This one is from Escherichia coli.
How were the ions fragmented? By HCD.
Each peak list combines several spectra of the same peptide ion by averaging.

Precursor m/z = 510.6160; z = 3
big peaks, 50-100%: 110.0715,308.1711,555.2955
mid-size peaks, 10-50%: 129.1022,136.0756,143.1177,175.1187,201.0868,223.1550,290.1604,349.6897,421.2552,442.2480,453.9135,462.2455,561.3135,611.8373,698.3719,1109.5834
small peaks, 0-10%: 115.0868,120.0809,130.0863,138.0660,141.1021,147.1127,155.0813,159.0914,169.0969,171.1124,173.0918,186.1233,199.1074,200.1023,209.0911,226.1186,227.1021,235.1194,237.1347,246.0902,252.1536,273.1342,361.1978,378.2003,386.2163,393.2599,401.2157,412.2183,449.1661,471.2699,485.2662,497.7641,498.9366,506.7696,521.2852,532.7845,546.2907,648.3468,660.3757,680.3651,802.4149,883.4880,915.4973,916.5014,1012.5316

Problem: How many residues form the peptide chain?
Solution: 13 residues.

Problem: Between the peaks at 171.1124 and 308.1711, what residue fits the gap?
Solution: Peak-to-peak difference 137.0587; matches histidine (H), residue mass 137.0589.

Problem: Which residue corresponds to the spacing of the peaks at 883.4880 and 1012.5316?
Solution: The residue mass of glutamate (E) is 129.0426, which matches the gap of 129.0436.

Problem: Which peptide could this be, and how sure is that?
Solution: GLHLPEKHVTWRG
Match probability: 99%

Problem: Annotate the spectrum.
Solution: {"110.07": "Imm-H", "143.12": "a2", "159.09": "Imm-W", "171.11": "b2", "199.11": "internal PE-CO", "209.09": "internal PE-H2O", "227.10": "internal PE", "237.13": "internal HV", "290.16": "b3-H2O", "308.17": "b3", "378.20": "y6++", "393.26": "a4", "421.26": "b4", "442.25": "y7++", "453.91": "y11+++", "506.77": "y8++", "546.29": "y9-H2O++", "555.30": "y9++", "611.84": "y10++", "680.37": "y11++", "883.49": "y7", "1012.53": "y8", "1109.58": "y9"}